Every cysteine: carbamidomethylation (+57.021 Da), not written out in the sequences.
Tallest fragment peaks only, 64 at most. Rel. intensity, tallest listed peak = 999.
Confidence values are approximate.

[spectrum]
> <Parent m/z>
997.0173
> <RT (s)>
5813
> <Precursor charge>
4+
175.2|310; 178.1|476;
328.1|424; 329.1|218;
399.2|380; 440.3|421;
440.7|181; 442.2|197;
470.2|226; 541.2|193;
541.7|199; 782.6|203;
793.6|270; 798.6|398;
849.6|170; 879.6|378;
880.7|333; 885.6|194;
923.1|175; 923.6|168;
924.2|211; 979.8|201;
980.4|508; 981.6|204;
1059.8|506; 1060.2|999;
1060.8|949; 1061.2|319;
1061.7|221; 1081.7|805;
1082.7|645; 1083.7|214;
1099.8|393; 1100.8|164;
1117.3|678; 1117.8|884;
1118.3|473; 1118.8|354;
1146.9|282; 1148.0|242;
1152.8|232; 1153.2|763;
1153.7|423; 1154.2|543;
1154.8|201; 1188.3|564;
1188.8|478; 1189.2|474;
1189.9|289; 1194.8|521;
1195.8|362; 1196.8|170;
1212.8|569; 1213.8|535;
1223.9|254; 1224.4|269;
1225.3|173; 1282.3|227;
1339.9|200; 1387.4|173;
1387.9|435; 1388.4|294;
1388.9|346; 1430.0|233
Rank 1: LTDHPYASLTLPDDAAADCLFLRPGQPGLPPFLLHR, 99%
PTMs: only the fixed ones
Formula: C182H278N48O51S
Calculated monoisotopic mass: 3984.0356 Da
Mass error: +1.1 ppm
Explained intensity: 33%
Bonds covered: 15 of 35
Termini: one end was not made by the enzyme
Labelled peaks: 175.2 -> y1 | 782.6 -> y6 | 879.6 -> y7 | 440.7 -> y7^2+ | 1146.9 -> y10 | 849.6 -> y15^2+ | 923.1 -> y16^2+ | 1059.8 -> y18^2+ | 1117.3 -> y19^2+ | 1152.8 -> y20^2+ | 1188.3 -> y21^2+ | 1223.9 -> y22^2+ | 1387.4 -> y25^2+ | 798.6 -> b7 | 885.6 -> b8 | 1099.8 -> b10 | 1212.8 -> b11 | 1194.8 -> b11-H2O | 979.8 -> y17^2+ or b27^3+ | 1100.8 -> b10 isotope | 1148.0 -> y10 isotope | 1195.8 -> b11-H2O isotope | 1213.8 -> b11 isotope

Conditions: Proteins were subjected to digestion with trypsin. The data were collected using HCD fragmentation. The fragment scans are low resolution (about ±0.5 m/z).